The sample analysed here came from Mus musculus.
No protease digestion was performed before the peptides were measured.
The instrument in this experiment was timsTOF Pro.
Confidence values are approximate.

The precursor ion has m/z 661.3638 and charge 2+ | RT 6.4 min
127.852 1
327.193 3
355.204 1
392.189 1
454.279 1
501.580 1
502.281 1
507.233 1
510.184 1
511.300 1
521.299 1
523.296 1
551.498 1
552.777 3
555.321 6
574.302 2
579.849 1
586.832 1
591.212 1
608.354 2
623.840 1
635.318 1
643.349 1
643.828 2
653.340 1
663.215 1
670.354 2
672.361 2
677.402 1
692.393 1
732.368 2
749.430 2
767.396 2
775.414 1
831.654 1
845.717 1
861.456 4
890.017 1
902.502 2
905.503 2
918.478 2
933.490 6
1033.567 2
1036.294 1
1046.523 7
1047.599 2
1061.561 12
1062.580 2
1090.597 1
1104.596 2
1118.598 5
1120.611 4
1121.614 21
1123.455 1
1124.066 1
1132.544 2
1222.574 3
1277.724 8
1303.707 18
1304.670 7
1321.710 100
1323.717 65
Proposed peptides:
1) VTPRTPPPSQGKG (99%)
Modifications: none
Elemental formula: C57H96N18O18
Precursor mass error: -1.5 ppm
Explained intensity: 16%
Backbone bonds with an ion: 8 of 12
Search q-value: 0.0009
Protein: Myelin basic protein (Mbp, P04370)
Location: 225-237
Measured neutral mass: 1320.713 Da
Stretches of unproven order: V1-T2, P3-R4, P8-Q10
Peak identities:
| m/z | ion |
|---|---|
| 454.279 | b4 |
| 555.321 | b5 |
| 623.840 | b12(2+) |
| 670.354 | y7 |
| 749.430 | b7 |
| 767.396 | y8 |
| 1061.561 | b10 |
| 1090.597 | a11 |
| 1104.596 | y11-NH3 |
| 1118.598 | b11 |
| 1121.614 | y11 |